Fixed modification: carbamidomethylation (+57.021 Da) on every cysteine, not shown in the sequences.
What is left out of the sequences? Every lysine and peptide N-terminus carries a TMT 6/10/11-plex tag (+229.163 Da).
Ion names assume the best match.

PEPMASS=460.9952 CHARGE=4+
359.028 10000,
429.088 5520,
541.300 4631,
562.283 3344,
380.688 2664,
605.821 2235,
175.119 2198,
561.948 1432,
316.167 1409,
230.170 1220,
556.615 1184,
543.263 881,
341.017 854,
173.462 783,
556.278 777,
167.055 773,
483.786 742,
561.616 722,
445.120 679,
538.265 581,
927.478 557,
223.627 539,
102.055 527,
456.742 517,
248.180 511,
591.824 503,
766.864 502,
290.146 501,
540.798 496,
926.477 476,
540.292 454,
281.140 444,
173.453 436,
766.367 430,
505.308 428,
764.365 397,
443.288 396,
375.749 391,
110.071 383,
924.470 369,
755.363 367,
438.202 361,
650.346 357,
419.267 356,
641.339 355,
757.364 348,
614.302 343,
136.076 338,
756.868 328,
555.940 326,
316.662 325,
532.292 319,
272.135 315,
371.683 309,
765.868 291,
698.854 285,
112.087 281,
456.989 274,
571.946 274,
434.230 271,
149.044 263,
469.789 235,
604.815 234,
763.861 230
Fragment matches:
m/z 541.300: b5^2
m/z 380.688: y6^2
m/z 605.821: b6^2
m/z 175.119: y1
m/z 316.167: y5^2
m/z 230.170: tag ion
m/z 543.263: y4-NH3
m/z 483.786: b4^2
m/z 223.627: y3^2
m/z 102.055: imm(E)
m/z 456.742: parent-NH3^4
m/z 290.146: y2
m/z 375.749: b2^2
m/z 438.202: y7^2
m/z 419.267: b3^2
m/z 641.339: b7^2
m/z 614.302: y5-NH3
m/z 136.076: imm(Y)
m/z 532.292: b5-H2O^2
m/z 272.135: y2-H2O
m/z 371.683: y6-H2O^2
m/z 112.087: imm(R-NH3)
m/z 456.989: parent-NH3^4 isotope
ID: YKSEDEANRDR, probability 99%
Modified residues: only the fixed ones
Theoretical neutral mass: 1839.9481 Da
Precursor error: +2.0 ppm
Cleavages seen: 9 of 10
Neutral mass: 1839.952 Da

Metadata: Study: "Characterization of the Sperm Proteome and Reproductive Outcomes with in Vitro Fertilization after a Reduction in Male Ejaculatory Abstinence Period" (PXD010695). The sample analysed here came from Homo sapiens. The sample: material: sperm from semen; clinical group: normal. The protein sample was treated with trypsin for digestion. Peptides were fragmented with HCD and the spectra were recorded on Orbitrap Fusion.